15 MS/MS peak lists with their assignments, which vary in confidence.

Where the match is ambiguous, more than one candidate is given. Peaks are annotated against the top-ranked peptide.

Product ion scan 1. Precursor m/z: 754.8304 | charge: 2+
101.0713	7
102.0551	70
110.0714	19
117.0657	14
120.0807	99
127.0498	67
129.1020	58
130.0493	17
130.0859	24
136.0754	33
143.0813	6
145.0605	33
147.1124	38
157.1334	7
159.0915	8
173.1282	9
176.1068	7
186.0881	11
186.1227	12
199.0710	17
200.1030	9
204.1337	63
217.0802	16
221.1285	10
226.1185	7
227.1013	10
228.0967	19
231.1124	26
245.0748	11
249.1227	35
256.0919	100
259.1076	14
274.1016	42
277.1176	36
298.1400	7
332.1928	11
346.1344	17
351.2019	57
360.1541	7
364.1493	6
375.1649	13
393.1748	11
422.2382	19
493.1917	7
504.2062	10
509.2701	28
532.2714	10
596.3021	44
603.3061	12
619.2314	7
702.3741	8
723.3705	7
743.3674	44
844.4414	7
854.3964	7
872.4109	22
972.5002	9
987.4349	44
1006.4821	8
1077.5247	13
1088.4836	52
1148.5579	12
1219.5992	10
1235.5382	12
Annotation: -
Sequence: none found

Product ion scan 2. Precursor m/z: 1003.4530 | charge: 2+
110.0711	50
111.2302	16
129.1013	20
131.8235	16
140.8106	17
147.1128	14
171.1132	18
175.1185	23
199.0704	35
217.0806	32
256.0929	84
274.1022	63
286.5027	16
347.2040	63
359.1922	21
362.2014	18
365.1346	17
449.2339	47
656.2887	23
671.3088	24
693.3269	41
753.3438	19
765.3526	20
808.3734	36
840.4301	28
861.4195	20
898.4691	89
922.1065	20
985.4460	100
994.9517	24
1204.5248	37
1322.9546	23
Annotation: -
Sequence: none found

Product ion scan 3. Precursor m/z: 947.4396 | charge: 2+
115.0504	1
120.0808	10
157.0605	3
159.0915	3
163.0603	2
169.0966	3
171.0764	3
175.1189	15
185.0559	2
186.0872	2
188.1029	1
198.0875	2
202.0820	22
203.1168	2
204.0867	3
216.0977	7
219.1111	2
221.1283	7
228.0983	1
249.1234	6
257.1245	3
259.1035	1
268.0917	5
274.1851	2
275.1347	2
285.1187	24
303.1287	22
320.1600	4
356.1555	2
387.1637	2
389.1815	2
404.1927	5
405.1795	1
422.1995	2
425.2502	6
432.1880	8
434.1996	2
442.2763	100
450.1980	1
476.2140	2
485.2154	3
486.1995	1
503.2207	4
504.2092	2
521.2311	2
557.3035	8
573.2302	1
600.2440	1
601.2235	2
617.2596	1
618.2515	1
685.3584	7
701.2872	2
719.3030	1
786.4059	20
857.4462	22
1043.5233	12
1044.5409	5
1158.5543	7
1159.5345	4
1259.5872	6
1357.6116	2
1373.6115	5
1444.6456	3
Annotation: -
Sequence: no reliable match

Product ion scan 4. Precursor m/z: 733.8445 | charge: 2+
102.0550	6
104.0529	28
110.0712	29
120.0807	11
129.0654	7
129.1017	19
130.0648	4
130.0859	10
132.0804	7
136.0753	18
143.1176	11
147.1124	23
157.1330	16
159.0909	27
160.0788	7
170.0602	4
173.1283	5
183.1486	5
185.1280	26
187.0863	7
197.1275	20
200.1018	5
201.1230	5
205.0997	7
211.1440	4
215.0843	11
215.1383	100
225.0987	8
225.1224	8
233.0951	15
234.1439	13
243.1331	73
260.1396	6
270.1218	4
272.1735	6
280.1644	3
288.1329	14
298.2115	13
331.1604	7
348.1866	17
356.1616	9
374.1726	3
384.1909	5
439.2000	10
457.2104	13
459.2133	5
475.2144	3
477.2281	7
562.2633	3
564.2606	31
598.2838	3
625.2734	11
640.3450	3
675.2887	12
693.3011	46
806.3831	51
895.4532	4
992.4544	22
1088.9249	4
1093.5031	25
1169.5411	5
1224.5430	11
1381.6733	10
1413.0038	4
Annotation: 102.0550 a1; 104.0529 imm(M); 129.1017 y1-H2O; 130.0859 y1-NH3; 147.1124 y1; 159.0909 imm(W); 215.1383 a2; 225.1224 b2-H2O; 234.1439 y2; 243.1331 b2; 331.1604 y3-NH3; 348.1866 y3; 356.1616 b3-H2O; 374.1726 b3; 459.2133 y4-H2O; 477.2281 y4; 1093.5031 y9; 1224.5430 y10
Sequence: ELMAW(+15.99)LETENSK
ID confidence: possible, 55%
Competing matches: none of these [possible, 45%]

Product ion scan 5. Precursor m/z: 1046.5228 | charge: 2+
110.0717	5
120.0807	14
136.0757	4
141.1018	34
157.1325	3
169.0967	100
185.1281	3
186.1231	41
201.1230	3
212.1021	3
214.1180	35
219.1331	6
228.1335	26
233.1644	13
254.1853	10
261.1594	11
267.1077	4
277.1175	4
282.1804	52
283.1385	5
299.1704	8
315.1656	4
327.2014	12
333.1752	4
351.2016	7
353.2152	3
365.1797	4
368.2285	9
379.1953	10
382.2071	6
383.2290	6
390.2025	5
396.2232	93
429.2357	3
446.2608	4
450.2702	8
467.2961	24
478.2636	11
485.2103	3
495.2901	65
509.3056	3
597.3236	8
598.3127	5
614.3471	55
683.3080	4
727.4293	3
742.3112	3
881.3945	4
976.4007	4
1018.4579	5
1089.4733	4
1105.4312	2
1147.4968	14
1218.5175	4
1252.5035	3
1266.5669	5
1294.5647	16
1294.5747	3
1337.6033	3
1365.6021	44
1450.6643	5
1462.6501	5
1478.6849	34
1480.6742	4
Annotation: -
Sequence: no peptide assigned

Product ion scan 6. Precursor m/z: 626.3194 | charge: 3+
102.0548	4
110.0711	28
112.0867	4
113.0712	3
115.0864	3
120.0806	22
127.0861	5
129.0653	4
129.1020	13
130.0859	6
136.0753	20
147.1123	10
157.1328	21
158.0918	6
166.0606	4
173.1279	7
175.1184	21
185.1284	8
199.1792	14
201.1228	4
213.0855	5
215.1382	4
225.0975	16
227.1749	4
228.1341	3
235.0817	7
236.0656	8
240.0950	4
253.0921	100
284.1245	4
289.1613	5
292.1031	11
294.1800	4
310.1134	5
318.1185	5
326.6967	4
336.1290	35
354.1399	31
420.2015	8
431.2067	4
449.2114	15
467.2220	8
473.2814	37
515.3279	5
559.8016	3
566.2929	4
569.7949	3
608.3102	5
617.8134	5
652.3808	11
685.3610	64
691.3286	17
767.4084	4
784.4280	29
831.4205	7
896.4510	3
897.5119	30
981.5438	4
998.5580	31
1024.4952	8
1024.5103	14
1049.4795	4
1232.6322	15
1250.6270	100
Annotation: -
Sequence: no confident match

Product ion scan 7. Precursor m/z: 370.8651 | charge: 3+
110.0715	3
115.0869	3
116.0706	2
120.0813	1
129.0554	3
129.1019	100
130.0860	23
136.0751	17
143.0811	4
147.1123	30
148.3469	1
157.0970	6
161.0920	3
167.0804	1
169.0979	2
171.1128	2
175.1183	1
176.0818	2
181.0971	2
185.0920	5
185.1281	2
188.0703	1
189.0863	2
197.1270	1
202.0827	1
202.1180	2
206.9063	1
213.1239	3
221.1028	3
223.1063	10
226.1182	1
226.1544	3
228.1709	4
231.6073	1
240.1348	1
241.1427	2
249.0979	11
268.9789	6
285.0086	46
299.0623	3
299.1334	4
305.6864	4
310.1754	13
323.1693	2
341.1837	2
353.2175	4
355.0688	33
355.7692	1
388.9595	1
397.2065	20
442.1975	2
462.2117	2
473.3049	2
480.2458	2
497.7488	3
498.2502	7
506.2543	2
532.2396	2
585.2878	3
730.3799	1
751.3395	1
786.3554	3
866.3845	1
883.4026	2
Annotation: 129.1019 y1-H2O; 130.0860 y1-NH3; 136.0751 imm(Y); 147.1123 y1; 228.1709 b2; 299.1334 internal PSN; 310.1754 y2; 397.2065 y3; 480.2458 y4-H2O; 497.7488 y9-NH3²⁺; 498.2502 y4; 506.2543 y9²⁺; 585.2878 y5; 786.3554 y7; 866.3845 y8-NH3; 883.4026 y8
Sequence: VKPSNSTSYK
ID confidence: confident, 98%

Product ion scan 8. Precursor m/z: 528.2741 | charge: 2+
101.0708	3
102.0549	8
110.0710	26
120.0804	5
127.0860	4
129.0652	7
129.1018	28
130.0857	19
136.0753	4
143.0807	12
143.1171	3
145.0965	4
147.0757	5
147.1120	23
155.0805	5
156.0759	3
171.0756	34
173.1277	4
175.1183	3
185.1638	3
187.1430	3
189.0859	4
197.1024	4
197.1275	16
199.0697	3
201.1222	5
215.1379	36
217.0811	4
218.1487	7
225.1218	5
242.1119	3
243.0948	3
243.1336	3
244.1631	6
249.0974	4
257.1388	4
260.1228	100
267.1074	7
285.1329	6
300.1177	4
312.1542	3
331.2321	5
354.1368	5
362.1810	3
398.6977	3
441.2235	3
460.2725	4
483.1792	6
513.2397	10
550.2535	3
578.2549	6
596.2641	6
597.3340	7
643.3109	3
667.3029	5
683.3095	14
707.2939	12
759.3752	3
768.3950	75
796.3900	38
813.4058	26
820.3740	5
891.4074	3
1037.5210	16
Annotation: 102.0549 a1; 110.0710 imm(H); 129.1018 y1-H2O; 130.0857 y1-NH3; 147.1120 y1; 201.1222 y2-NH3; 215.1379 a2; 218.1487 y2; 225.1218 b2-H2O; 243.1336 b2; 312.1542 b3-H2O; 331.2321 y3; 354.1368 internal SEH; 398.6977 y7-NH3²⁺; 460.2725 y4; 483.1792 internal SEHE; 578.2549 b5-H2O; 596.2641 b5; 597.3340 y5; 707.2939 b6-H2O; 813.4058 y7; 820.3740 b7-H2O; 891.4074 b8-H2O
Sequence: ELSEHELAK
ID confidence: probable, 95%

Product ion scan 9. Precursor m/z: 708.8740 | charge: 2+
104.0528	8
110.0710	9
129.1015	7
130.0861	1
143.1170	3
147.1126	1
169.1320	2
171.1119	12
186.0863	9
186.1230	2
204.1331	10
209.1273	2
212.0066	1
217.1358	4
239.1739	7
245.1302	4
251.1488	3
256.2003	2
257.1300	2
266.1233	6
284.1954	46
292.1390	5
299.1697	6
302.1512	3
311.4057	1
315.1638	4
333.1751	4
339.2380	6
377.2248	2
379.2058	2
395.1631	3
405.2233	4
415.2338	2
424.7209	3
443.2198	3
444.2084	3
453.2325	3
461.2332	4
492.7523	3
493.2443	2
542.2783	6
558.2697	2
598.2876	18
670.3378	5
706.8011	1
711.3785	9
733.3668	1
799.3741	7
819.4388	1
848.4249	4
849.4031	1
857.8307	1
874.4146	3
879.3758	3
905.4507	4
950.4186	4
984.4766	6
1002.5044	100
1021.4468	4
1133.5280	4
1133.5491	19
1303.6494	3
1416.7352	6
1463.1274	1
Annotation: 104.0528 imm(M); 110.0710 imm(H); 129.1015 y1-H2O; 130.0861 y1-NH3; 143.1170 a2; 147.1126 y1; 171.1119 b2; 186.1230 y2-H2O; 204.1331 y2; 217.1358 internal IM-CO; 245.1302 internal IM; 251.1488 internal HI; 256.2003 a3; 266.1233 internal HQ; 284.1954 b3; 292.1390 internal PGH; 302.1512 internal GIM; 315.1638 y3-H2O; 333.1751 y3; 379.2058 internal IHQ; 395.1631 internal HQE; 405.2233 internal PGHI; 415.2338 b4; 424.7209 y7²⁺; 443.2198 y4-H2O; 444.2084 y4-NH3; 453.2325 y8²⁺; 461.2332 y4; 492.7523 y9-H2O²⁺; 493.2443 y9-NH3²⁺; 542.2783 internal PGHIH; 558.2697 y10-H2O²⁺; 598.2876 y5; 670.3378 internal PGHIHQ; 711.3785 y6; 819.4388 b8; 848.4249 y7; 905.4507 y8; 1002.5044 y9; 1133.5491 y10; 1303.6494 y12; 1416.7352 prec
Sequence: IGIMPGHIHQEGK
ID confidence: confident, 99%

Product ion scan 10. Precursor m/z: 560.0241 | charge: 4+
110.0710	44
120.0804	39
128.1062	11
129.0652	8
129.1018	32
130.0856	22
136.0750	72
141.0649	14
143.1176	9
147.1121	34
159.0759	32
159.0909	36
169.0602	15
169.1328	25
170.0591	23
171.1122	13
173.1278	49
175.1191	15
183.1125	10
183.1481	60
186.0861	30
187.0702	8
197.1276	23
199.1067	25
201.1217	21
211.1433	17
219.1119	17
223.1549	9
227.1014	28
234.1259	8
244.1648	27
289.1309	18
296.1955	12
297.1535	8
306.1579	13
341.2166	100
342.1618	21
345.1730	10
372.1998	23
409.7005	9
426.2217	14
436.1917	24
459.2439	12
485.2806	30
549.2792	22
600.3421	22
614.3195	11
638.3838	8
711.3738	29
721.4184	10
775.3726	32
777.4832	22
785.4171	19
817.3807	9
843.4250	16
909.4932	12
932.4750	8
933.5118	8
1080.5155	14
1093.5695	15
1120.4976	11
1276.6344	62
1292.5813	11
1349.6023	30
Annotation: 110.0710 imm(H); 120.0804 imm(F); 143.1176 a2; 171.1122 b2; 175.1191 y1; 306.1579 b9³⁺; 372.1998 y4-CH4SO; 436.1917 y4; 485.2806 y5-CH4SO; 549.2792 y5; 614.3195 y6-CH4SO; 711.3738 y7-CH4SO; 775.3726 y7; 817.3807 b8; 1292.5813 b12; 1349.6023 b13
Sequence: VADSHLGHVFNDGLPELGGM(+15.99)R
ID confidence: probable, 90%

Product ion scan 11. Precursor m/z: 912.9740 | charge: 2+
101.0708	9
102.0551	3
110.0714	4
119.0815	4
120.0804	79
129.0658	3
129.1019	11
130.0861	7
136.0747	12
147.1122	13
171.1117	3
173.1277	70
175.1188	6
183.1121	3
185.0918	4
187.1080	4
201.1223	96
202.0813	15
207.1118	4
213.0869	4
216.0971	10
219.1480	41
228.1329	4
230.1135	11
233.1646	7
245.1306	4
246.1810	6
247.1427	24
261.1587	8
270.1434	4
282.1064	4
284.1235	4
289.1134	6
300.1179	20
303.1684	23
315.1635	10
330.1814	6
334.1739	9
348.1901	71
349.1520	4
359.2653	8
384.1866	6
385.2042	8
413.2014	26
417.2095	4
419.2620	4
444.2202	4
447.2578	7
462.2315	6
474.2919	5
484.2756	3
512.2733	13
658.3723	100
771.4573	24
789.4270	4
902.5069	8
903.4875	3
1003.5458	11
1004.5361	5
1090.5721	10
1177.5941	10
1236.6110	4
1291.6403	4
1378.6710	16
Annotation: 120.0804 imm(F); 129.1019 y1-H2O; 130.0861 y1-NH3; 147.1122 y1; 173.1277 a2; 183.1121 b2-H2O; 185.0918 internal PS; 187.1080 internal VS; 201.1223 b2; 202.0813 internal SN; 219.1480 internal VF-CO; 245.1306 internal ML; 246.1810 y2; 247.1427 internal VF; 282.1064 internal PSD-H2O; 289.1134 internal SNS; 300.1179 internal PSD; 330.1814 b3-H2O; 334.1739 internal FVS; 348.1901 b3; 359.2653 y3; 413.2014 internal LPSD; 419.2620 a4; 447.2578 b4; 474.2919 y4; 658.3723 y6; 771.4573 y7; 902.5069 y8; 1003.5458 y9; 1090.5721 y10; 1177.5941 y11; 1291.6403 y12; 1378.6710 y13
Sequence: TVFVSNSSTMLPSDLVK
ID confidence: confident, 99%

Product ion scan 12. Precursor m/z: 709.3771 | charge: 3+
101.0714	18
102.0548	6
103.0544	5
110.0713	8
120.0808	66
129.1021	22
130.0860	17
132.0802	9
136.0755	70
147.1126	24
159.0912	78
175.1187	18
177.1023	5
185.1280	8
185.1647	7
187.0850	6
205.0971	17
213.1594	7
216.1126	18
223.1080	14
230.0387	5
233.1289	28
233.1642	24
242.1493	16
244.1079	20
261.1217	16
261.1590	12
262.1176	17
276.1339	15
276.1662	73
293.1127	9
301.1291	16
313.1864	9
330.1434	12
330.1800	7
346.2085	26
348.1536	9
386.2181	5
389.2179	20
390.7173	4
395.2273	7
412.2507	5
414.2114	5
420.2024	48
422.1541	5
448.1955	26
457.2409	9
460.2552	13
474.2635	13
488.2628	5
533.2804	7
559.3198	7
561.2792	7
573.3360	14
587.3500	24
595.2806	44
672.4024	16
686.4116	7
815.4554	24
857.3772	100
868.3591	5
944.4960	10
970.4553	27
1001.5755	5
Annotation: 101.0714 imm(Q); 102.0548 imm(E); 120.0808 imm(F); 129.1021 y1-H2O; 130.0860 y1-NH3; 136.0755 imm(Y); 147.1126 y1; 233.1642 a2; 261.1590 b2; 313.1864 internal QLA; 330.1434 internal PYS-H2O; 346.2085 y3; 348.1536 internal PYS; 389.2179 b3; 412.2507 internal QLAV; 422.1541 internal YEE; 457.2409 y4-NH3; 460.2552 internal FQLA; 474.2635 y4; 573.3360 b5; 587.3500 y5; 672.4024 b6; 686.4116 y6; 815.4554 y7; 944.4960 y8
Sequence: IFQLAVPYSYEEVLQAQK
ID confidence: confident, 99%

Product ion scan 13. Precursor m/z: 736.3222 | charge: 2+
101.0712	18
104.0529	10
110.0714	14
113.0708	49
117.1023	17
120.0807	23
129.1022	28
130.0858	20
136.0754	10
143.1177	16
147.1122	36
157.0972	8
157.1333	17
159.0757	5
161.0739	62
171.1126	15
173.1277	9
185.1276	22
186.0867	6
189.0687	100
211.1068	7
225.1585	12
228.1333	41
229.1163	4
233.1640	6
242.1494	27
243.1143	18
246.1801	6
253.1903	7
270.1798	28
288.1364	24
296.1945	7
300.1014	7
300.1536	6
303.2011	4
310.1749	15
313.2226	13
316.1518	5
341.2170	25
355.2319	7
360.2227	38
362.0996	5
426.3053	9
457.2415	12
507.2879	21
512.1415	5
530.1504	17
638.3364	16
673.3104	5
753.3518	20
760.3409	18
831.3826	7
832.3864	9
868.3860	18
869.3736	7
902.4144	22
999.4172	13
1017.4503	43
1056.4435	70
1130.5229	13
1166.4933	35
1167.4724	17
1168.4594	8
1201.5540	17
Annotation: 101.0712 imm(Q); 104.0529 imm(M); 120.0807 imm(F); 129.1022 y1-H2O; 130.0858 y1-NH3; 147.1122 y1; 157.0972 internal GV; 161.0739 a2; 186.0867 internal QG; 189.0687 b2; 228.1333 internal VQ; 246.1801 y2; 288.1364 b3; 303.2011 y3; 360.2227 y4; 362.0996 internal MDD; 507.2879 y5; 638.3364 y6; 753.3518 y7; 868.3860 y8; 999.4172 y9; 1056.4435 y10; 1166.4933 y11-H2O; 1167.4724 y11-NH3
Sequence: GMVQGMDDMFGGVK
ID confidence: confident, 99%

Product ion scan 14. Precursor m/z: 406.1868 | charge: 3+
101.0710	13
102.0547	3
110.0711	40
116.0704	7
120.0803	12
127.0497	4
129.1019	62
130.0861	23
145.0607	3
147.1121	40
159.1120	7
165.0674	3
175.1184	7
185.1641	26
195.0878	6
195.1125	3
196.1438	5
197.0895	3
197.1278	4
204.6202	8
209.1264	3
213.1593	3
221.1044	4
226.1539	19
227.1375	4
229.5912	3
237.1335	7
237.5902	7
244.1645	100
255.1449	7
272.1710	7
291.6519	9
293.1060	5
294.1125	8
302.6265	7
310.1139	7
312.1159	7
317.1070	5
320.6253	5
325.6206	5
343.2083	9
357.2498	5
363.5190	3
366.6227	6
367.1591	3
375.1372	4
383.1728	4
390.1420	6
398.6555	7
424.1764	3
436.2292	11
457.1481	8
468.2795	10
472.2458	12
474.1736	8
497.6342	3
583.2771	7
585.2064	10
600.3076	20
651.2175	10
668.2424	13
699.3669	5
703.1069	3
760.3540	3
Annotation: 101.0710 imm(Q); 110.0711 imm(H); 129.1019 y1-H2O; 130.0861 y1-NH3; 145.0607 a2; 147.1121 y1; 226.1539 y2-H2O; 227.1375 y2-NH3; 244.1645 y2; 293.1060 b5²⁺; 310.1139 b3; 357.2498 y3; 366.6227 b6²⁺; 457.1481 b4; 468.2795 y4-NH3; 585.2064 b5; 668.2424 b6-CH4SO
Sequence: DGHM(+15.99)QM(+15.99)QIPK
ID confidence: confident, 99%

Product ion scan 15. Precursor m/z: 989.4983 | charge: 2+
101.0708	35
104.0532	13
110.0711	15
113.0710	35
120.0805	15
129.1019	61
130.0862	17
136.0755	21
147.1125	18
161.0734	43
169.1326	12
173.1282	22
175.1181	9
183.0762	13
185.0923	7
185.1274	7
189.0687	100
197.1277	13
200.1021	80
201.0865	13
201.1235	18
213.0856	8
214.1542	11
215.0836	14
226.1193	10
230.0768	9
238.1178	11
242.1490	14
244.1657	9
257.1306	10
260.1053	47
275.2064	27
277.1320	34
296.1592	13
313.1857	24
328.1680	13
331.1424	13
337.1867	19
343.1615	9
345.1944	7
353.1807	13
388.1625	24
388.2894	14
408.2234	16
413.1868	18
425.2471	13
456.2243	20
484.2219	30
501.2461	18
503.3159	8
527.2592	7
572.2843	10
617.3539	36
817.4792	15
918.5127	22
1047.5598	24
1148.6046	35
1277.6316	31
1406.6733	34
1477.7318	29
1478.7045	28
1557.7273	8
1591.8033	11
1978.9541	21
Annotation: 101.0708 imm(Q); 104.0532 imm(M); 129.1019 y1-H2O; 130.0862 y1-NH3; 147.1125 y1; 161.0734 a2; 173.1282 internal TV-CO; 183.0762 internal AE-H2O; 185.1274 internal LA; 189.0687 b2; 200.1021 internal AQ; 201.0865 internal AE; 201.1235 internal TV; 214.1542 internal QL-CO; 230.0768 internal ND; 242.1490 internal QL; 260.1053 b3; 275.2064 y2; 313.1857 internal AQL; 331.1424 internal MAQ; 343.1615 internal NDI; 388.1625 b4; 388.2894 y3; 484.2219 b5-NH3; 501.2461 b5; 503.3159 y4; 572.2843 b6; 617.3539 y5; 817.4792 y7; 918.5127 y8; 1047.5598 y9; 1148.6046 y10; 1277.6316 y11; 1406.6733 y12; 1477.7318 y13
Sequence: GMAQLAEETETTVNDIKK
ID confidence: confident, 99%

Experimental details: Digestion: trypsin. The data come from Q Exactive. Note that fragments of known charge are reported as if singly charged.